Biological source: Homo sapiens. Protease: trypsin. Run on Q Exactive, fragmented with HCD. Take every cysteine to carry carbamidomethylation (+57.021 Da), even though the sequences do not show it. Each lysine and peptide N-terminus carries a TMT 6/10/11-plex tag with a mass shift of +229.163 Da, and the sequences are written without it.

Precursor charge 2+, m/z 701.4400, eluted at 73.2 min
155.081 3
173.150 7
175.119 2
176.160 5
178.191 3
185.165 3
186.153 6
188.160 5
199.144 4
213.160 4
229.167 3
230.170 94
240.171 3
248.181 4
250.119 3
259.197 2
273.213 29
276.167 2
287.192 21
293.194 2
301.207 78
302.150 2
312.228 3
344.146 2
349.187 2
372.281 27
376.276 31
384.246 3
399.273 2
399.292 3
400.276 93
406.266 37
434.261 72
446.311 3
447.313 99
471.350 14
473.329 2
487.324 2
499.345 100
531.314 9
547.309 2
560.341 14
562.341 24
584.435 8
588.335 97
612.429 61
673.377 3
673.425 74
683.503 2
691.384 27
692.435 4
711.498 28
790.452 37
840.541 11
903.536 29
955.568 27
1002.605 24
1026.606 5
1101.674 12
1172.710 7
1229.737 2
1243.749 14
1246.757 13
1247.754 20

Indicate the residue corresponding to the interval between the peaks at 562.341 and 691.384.
The gap is 129.043, which matches glutamate (E), residue mass 129.043.

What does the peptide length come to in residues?
9 residues in total.

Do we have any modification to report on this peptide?
No reportable modification.

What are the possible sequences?
AVVIVEDAK (99%)

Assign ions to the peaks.
  376.276 y1
  447.313 y2
  562.341 y3
  691.384 y4
  790.452 y5
  903.536 y6
  1002.605 y7
  1101.674 y8
  301.207 b1
  400.276 b2
  499.345 b3
  612.429 b4
  711.498 b5
  840.541 b6
  955.568 b7
  1026.606 b8
  673.377 y4-H2O
  273.213 a1
  372.281 a2
  471.350 a3
  584.435 a4
  683.503 a5
  692.435 prec-H2O 2+
  185.165 internal VI-CO
  199.144 internal VV
  213.160 internal VI
  312.228 internal VVI
  344.146 internal VED
  230.170 whole tag

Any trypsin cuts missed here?
Missed sites: 0.